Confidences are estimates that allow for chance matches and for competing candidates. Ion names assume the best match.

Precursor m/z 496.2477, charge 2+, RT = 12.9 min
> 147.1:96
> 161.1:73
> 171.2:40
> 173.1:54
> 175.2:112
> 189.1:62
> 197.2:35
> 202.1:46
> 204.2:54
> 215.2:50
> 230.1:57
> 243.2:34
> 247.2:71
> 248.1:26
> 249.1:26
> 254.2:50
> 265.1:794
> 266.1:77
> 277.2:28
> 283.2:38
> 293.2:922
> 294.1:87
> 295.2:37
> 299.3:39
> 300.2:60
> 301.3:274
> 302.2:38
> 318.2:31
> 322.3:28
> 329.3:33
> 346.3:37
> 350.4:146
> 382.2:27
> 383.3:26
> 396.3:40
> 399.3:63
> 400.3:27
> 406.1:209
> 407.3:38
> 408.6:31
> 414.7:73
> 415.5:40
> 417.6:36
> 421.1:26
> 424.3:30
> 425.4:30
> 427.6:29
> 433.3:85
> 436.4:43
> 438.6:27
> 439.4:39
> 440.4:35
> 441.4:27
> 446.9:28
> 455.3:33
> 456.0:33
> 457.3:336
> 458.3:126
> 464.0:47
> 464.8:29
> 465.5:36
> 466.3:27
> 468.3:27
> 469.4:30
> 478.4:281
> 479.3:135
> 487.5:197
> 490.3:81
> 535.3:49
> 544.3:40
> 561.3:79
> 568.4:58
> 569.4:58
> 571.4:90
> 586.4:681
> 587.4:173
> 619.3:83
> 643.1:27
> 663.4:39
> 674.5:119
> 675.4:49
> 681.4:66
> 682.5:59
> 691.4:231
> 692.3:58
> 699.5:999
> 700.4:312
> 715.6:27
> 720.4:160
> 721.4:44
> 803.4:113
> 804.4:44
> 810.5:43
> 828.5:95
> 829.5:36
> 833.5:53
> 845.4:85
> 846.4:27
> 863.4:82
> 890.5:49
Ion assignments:
* 699.5 = y(6)
* 293.2 = b(2)
* 265.1 = a(2)
* 586.4 = y(5)
* 457.3 = y(4)
* 700.4 = y(6) isotope
* 301.3 = y(3)
* 691.4 = b(5)
* 406.1 = b(3)
* 487.5 = precursor-H2O^2
* 587.4 = y(5) isotope
* 350.4 = y(6)^2
* 458.3 = y(4) isotope
* 147.1 = y(1)
* 828.5 = y(7)
* 845.4 = b(7)
* 681.4 = y(6)-H2O
* 692.3 = b(5) isotope
* 204.2 = y(2)
* 535.3 = b(4)
* 810.5 = y(7)-H2O
* 283.2 = y(3)-H2O
* 829.5 = y(7) isotope
* 846.4 = b(7) isotope
Rank 1: M(+31.99)ELERPGK
Chance of being right: 90%
Calculated mass: 990.4804 Da | Mass error: +0.4 ppm | Bonds covered: 7 of 7 | Measured neutral mass: 990.481 Da | Order not shown by the fragments: none

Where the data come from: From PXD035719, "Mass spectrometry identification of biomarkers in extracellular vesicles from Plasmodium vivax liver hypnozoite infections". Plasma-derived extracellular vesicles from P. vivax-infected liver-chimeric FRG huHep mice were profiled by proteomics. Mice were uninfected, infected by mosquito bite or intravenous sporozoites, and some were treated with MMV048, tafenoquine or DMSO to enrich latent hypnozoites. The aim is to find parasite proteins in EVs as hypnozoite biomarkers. Conditions of this sample: material: plasma extracellular vesicles. Digestion: trypsin. Run on Orbitrap Fusion Lumos, fragmented with HCD. Fragment masses are of low resolution, good to about 0.5 m/z.